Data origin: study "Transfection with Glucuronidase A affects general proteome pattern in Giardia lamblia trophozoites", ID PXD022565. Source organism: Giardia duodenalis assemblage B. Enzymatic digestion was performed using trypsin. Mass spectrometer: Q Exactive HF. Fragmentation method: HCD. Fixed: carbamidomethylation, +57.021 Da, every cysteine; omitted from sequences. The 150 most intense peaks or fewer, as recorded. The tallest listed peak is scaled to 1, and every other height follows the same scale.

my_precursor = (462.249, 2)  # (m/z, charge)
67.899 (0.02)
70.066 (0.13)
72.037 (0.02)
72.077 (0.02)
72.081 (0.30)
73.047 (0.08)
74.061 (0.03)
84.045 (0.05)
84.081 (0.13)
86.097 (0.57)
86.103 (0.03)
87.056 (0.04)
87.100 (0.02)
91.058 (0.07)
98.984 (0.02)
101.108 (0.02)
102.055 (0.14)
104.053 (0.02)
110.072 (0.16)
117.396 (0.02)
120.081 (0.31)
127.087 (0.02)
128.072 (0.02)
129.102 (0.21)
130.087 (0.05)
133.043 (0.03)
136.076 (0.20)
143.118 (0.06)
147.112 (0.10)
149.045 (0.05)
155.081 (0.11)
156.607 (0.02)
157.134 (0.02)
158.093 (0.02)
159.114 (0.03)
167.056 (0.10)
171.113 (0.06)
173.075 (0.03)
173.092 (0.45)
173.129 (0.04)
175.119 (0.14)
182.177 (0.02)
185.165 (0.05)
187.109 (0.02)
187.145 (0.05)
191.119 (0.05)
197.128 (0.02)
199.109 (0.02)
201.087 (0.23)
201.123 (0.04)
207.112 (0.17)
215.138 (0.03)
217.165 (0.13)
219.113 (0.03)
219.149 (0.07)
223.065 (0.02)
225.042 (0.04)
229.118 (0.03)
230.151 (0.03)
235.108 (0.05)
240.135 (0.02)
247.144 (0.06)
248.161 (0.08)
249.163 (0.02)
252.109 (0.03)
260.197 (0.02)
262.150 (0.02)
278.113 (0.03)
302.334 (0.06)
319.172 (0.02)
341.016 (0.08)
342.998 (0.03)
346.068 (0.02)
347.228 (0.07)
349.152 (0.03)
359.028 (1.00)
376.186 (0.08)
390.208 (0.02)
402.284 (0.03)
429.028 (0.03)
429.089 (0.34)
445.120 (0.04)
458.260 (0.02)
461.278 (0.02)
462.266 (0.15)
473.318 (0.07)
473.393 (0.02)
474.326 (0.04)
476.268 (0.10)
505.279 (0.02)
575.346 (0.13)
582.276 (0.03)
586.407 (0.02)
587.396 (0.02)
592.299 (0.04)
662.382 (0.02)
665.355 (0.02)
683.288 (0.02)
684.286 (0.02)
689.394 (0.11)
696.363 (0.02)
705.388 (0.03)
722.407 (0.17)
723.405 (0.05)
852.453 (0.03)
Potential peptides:
#1 AYNLTVSR, probability 75%
Measured neutral mass: 922.483 Da
Fragment assignments:
86.097,Imm-L/I
72.081,Imm-V
136.076,Imm-Y
207.112,a2
175.119,y1
575.346,y5
689.394,y6
235.108,b2
87.056,Imm-N
74.061,Imm-T
349.152,b3
852.453,y7
87.100,Imm-L/I 13C
262.150,y2
158.093,y1-NH3